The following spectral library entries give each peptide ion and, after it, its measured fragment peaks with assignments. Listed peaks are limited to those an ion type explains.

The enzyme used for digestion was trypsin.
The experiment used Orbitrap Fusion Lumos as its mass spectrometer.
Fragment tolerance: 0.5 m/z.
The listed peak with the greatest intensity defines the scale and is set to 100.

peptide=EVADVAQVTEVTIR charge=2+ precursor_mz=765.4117
<peaks>
201.21	9 (a2)
229.23	7 (b2)
282.22	4 (b3-H2O)
300.26	3 (b3)
389.39	6 (y3)
397.29	14 (b4-H2O)
415.27	13 (b4)
486.32	8 (a5)
488.42	7 (y4)
496.34	6 (b5-H2O)
514.38	7 (b5)
567.41	4 (b6-H2O)
585.41	4 (b6)
617.47	8 (y5)
685.48	3 (a7)
700.49	4 (y6-H2O)
713.40	4 (b7)
718.48	37 (y6)
794.39	3 (b8-H2O)
799.61	4 (y7-H2O)
817.58	33 (y7)
927.60	4 (y8-H2O)
928.57	10 (y8-NH3)
945.61	49 (y8)
999.55	8 (y9-NH3)
1016.62	100 (y9)
1025.63	4 (b10-NH3)
1098.64	3 (y10-NH3)
1115.67	25 (y10)
1212.67	3 (y11-H2O)
1230.72	26 (y11)
1301.75	34 (y12)
</peaks>
Confidence: very high, 99%

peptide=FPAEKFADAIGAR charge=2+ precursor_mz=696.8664
<peaks>
217.17	6 (a2)
245.22	8 (b2)
298.19	14 (b3-H2O)
316.20	8 (b3)
417.25	8 (a4)
445.26	14 (b4)
474.81	9 (y9^2+)
487.36	22 (y5)
539.42	7 (y10^2+)
573.37	12 (b5)
602.38	10 (y6)
623.60	100 (y12^2+)
673.44	33 (y7)
688.11	39 (precursor-H2O^2+)
702.42	8 (b6-H2O)
720.46	9 (b6)
791.53	8 (b7)
820.46	78 (y8)
906.48	11 (b8)
948.59	45 (y9)
977.49	8 (b9)
1077.61	40 (y10)
1148.65	55 (y11)
1245.76	8 (y12)
</peaks>
Confidence: very high, 99%

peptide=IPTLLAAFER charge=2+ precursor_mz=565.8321
<peaks>
175.16	3 (y1)
183.20	4 (a2)
211.19	6 (b2)
294.20	8 (b3-H2O)
312.21	13 (b3)
397.34	7 (a4)
407.31	4 (b4-H2O)
425.35	12 (b4)
451.45	13 (y3)
452.32	3 (y3 iso1)
509.52	100 (y9^2+)
522.36	21 (y4)
538.38	3 (b5)
593.35	55 (y5)
706.42	62 (y6)
819.45	51 (y7)
902.57	5 (y8-H2O)
920.56	83 (y8)
999.66	2 (y9-H2O)
1017.59	41 (y9)
</peaks>
Confidence: very high, 99%

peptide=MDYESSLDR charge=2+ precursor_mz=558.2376
<peaks>
175.21	8 (y1)
219.14	9 (a2)
247.12	23 (b2)
403.31	8 (y3)
410.28	10 (b3)
490.41	16 (y4)
511.29	5 (a4)
549.50	10 (precursor-H2O^2+)
577.41	77 (y5)
688.44	21 (y6-H2O)
695.22	4 (b6-H2O)
706.37	61 (y6)
851.42	5 (y7-H2O)
869.44	100 (y7)
966.45	9 (y8-H2O)
984.47	92 (y8)
</peaks>
Confidence: very high, 99%

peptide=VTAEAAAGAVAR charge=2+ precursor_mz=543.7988
<peaks>
173.22	14 (a2)
183.18	9 (b2-H2O)
201.14	18 (b2)
254.19	14 (b3-H2O)
272.21	10 (b3)
345.37	5 (y3)
373.24	13 (a4)
383.32	5 (b4-H2O)
401.27	7 (b4)
416.35	7 (y4)
444.23	9 (a5 or y10^2+)
454.21	6 (b5-H2O)
472.33	7 (b5)
473.35	36 (y5)
525.33	6 (b6-H2O)
526.32	9 (y6-H2O or b6-NH3)
596.38	5 (b7-H2O)
615.42	65 (y7)
686.44	80 (y8)
742.45	6 (b9)
797.46	5 (y9-H2O)
815.47	55 (y9)
868.54	4 (y10-H2O)
886.52	100 (y10)
987.53	20 (y11)
</peaks>
Confidence: very high, 99%

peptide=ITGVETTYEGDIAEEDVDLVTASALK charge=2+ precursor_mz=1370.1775
<peaks>
371.30	13 (b4)
418.28	14 (y4)
590.46	24 (y6)
702.48	13 (b7)
802.61	27 (y8)
847.46	15 (b8-H2O)
865.56	13 (b8)
899.51	16 (y9-H2O)
1131.82	23 (y11)
1260.81	29 (y12)
1389.57	40 (y13)
1460.73	100 (y14)
1573.89	28 (y15)
1688.99	20 (y16)
1745.98	55 (y17)
</peaks>
Confidence: very high, 99%